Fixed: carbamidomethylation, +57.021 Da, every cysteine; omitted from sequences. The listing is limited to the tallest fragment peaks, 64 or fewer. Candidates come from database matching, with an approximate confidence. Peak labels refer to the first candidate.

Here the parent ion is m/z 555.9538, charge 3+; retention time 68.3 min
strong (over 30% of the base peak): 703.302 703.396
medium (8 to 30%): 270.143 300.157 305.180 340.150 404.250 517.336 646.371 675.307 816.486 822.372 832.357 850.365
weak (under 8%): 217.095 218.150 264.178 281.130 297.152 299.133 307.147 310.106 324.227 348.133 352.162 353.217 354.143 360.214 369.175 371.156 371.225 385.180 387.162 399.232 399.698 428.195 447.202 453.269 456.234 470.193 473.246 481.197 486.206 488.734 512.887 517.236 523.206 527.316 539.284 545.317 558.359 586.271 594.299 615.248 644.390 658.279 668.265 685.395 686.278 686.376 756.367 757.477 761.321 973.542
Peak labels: 703.40 y7, 703.30 b7, 404.25 y4, 517.34 y5, 305.18 y3, 816.49 y8, 850.37 b8, 646.37 y6, 822.37 a8, 832.36 b8-H2O, 675.31 a7, 686.38 y7-NH3, 371.23 int(LVSA), 352.16 b4-H2O, 685.40 y7-H2O, 686.28 b7-NH3, 299.13 int(PNS), 218.15 y2, 517.24 b5
Ranked matches:
1) APNSFGEFLGELVSAK 99%
Modifications: none | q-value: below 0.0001 | Precursor neutral mass: 1664.840 Da

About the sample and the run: The biological material was derived from Arabidopsis thaliana. Sample details: extract: IgG bead affinity purification, in-gel tryptic digest. The proteins underwent trypsin digestion. The instrument used was maXis.